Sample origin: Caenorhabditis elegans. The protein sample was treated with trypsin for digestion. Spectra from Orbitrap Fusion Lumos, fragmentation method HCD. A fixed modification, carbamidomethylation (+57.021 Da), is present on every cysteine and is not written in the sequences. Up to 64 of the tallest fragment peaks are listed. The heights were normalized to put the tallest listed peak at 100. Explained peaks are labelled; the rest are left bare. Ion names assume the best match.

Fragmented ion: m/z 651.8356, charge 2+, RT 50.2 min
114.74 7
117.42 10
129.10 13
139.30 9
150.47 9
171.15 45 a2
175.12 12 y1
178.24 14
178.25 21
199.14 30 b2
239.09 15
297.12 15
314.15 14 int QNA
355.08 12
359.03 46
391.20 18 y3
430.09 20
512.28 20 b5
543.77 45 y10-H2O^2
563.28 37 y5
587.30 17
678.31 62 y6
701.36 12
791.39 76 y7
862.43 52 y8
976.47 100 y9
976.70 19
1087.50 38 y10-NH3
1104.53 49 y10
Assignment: VVQNALDTASER
Confidence: 0.99
Lower-ranked matches: nothing close
Mods: none | Precursor mass error: -0.7 ppm | Share of listed intensity explained: 71% | Backbone bonds with an ion: 8 of 11 | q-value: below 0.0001 | Order not shown by the fragments: T8-A9, S10-E11